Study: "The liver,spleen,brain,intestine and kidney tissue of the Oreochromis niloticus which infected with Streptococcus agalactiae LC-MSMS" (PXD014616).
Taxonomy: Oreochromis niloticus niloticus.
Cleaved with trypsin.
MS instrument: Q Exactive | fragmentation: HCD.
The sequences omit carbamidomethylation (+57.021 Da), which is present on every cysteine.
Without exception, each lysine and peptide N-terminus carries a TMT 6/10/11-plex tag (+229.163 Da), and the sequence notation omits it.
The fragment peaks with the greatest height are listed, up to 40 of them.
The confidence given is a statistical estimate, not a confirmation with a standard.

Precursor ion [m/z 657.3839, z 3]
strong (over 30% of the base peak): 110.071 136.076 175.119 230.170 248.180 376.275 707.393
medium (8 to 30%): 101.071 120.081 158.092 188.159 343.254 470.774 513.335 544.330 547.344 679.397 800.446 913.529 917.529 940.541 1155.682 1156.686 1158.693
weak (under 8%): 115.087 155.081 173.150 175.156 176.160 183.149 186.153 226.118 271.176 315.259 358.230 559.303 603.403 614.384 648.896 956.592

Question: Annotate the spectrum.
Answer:
376.28  y1 +K
513.34  y2 +H
614.38  y3 +T
940.54  y7
470.77  y7 2+
544.33  b3 +SLN
707.39  b4 +Y
917.53  b6 +PL
679.40  a4
226.12  int. PGA
110.07  immonium H
136.08  immonium Y
230.17  cleaved tag

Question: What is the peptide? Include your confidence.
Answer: SLNYPLIPGATTHK (98%)

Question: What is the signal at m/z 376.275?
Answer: At m/z 376.275: y1, corresponding to the last residue (K), charge 1+.

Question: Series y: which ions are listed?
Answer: y1, y2, y3 and y7.

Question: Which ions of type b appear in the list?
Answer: b3, b4 and b6.